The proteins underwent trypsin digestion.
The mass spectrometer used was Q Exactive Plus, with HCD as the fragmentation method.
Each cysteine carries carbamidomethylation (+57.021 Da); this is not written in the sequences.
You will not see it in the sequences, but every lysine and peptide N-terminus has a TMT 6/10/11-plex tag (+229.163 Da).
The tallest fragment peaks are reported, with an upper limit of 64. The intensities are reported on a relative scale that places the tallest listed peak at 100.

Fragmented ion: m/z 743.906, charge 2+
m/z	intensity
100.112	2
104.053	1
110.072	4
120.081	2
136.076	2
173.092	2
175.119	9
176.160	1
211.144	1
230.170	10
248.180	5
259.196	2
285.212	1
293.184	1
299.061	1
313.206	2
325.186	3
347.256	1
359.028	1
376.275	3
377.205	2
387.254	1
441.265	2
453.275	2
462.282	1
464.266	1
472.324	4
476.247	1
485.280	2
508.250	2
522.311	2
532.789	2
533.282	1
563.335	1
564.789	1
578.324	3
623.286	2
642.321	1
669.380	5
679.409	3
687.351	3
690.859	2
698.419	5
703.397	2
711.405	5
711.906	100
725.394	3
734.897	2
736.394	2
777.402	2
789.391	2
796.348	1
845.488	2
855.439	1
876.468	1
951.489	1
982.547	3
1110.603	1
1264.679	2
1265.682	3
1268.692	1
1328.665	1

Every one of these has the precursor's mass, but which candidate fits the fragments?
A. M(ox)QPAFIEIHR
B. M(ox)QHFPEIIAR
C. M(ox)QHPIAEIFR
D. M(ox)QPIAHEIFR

M(ox)QHFPEIIAR, candidate B.

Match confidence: confident, 99%
Ion assignments: [(175.119, "y1"), (472.324, "y4"), (698.419, "y6"), (845.488, "y7"), (982.547, "y8"), (1110.603, "y9"), (377.205, "b1"), (642.321, "b3"), (789.391, "b4"), (508.250, "b6++"), (564.789, "b7++"), (441.265, "b2-CH4SO"), (578.324, "b3-CH4SO"), (725.394, "b4-CH4SO"), (951.489, "b6-CH4SO"), (711.906, "prec-CH4SO++"), (734.897, "prec-H2O++"), (104.053, "M immonium"), (110.072, "H immonium"), (120.081, "F immonium"), (230.170, "tag ion")]